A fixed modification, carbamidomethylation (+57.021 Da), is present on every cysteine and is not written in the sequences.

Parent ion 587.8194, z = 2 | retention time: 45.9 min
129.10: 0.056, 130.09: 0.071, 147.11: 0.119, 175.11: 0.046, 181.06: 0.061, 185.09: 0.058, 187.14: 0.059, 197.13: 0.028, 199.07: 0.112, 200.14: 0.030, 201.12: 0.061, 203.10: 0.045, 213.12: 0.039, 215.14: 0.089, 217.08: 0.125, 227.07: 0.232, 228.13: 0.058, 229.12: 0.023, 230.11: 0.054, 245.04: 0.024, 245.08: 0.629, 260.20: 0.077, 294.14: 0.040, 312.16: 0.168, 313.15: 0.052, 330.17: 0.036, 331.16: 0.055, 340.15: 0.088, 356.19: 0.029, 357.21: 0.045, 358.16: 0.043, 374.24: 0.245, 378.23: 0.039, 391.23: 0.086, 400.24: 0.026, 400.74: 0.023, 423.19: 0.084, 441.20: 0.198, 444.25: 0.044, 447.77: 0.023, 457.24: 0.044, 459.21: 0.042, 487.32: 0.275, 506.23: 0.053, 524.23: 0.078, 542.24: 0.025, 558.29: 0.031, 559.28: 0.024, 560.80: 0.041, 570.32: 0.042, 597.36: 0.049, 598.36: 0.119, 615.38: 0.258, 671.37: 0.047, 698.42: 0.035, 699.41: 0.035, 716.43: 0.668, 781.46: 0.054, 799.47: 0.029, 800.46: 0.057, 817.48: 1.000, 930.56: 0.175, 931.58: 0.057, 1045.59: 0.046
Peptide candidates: {"EDITTQINLK": "confident, 99%"}
PTMs: none | Theoretical neutral mass: 1173.6241 Da | Measured neutral mass: 1173.624 Da
Labelled peaks: y1-H2O at 129.10; y1-NH3 at 130.09; y1 at 147.11; int(TT-CO) at 175.11; int(TT-H2O) at 185.09; int(IT-CO) at 187.14; int(IT-H2O) at 197.13; int(IN-CO) at 200.14; int(DI-CO) at 201.12; int(TT) at 203.10; int(IT) at 215.14; a2 at 217.08; b2-H2O at 227.07; int(IN) at 228.13; int(DI) at 229.12; int(TQ) at 230.11; b2 at 245.08; y2 at 260.20; int(TTQ-H2O) at 313.15; a3 at 330.17; int(TTQ) at 331.16; b3-H2O at 340.15; int(QIN) at 356.19; y3-NH3 at 357.21; b3 at 358.16; y3 at 374.24; y7-H2O^2+ at 400.24; b4-H2O at 441.20; int(ITTQ) at 444.25; int(TQIN) at 457.24; b4 at 459.21; y4 at 487.32; b5-H2O at 542.24; y5-NH3 at 598.36; y5 at 615.38; y6-H2O at 698.42; y6-NH3 at 699.41; y6 at 716.43; y7-H2O at 799.47; y7-NH3 at 800.46; y7 at 817.48; y8 at 930.56; y9 at 1045.59

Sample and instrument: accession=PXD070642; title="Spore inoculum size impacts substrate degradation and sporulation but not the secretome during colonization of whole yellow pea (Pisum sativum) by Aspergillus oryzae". Organisms in this study: Lathyrus oleraceus and Aspergillus oryzae RIB40. The proteins were cleaved with trypsin. The experiment used Orbitrap Exploris 480 as its mass spectrometer.